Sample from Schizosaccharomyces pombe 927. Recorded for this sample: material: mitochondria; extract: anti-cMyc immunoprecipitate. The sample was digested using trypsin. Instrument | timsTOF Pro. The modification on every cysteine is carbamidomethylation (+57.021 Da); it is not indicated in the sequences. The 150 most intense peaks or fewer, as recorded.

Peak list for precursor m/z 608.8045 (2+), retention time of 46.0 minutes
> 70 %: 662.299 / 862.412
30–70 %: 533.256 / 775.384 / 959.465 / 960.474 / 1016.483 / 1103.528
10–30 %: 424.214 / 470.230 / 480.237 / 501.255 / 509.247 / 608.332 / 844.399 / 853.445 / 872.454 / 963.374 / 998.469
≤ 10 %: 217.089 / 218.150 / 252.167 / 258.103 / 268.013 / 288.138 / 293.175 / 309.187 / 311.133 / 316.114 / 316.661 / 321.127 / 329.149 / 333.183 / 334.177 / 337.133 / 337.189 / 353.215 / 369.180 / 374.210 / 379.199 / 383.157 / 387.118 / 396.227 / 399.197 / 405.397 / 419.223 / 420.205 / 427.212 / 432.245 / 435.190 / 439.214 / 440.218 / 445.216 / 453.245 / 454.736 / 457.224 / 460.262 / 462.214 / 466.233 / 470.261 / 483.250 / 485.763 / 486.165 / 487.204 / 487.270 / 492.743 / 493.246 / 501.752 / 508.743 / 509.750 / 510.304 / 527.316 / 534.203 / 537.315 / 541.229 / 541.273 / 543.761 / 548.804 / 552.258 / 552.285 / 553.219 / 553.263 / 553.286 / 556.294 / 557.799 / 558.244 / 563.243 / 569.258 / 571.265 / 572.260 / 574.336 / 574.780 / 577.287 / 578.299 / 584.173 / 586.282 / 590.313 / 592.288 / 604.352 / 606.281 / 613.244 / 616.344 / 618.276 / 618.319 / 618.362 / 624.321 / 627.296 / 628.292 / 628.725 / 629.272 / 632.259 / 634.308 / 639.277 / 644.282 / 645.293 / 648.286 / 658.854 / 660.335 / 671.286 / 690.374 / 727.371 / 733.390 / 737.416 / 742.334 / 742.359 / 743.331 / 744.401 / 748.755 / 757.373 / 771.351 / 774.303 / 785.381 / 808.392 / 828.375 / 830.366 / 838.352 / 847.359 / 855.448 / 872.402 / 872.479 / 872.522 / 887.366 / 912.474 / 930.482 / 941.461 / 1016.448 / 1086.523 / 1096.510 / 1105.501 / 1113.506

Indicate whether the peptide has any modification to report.
No, nothing to report.

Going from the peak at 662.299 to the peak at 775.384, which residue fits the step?
For a gap of 113.085, the match is leucine or isoleucine (L/I), with residue mass 113.084.

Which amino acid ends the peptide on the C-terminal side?
Residue: lysine (K).

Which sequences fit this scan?
LSGPSIEAEDAK
Probability correct: 99%

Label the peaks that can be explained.
y2+ +AK at 218.15 | y3+ +D at 333.18 | y4+ +E at 462.21 | y5+ +A at 533.26 | y6+ +E at 662.30 | y7+ +I at 775.38 | y8+ +S at 862.41 | y9+ +P at 959.47 | y9++ at 480.24 | y10+ +G at 1016.48 | y10++ at 508.74 | y11+ +S at 1103.53 | y11++ at 552.26 | y6-H2O+ at 644.28 | y7-H2O+ at 757.37 | y8-H2O+ at 844.40 | y9-H2O+ at 941.46 | y10-H2O+ at 998.47 | y11-NH3++ at 543.76 | b4-H2O+ at 337.19 | b5-H2O+ at 424.21 | internal-AED at 316.11 | internal-PSIEAE at 627.30

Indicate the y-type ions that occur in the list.
y2, y3, y4, y5, y6, y7, y8, y9, y10 and y11.

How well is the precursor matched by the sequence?
The error is -3.2 ppm, given a calculated m/z of 608.8064.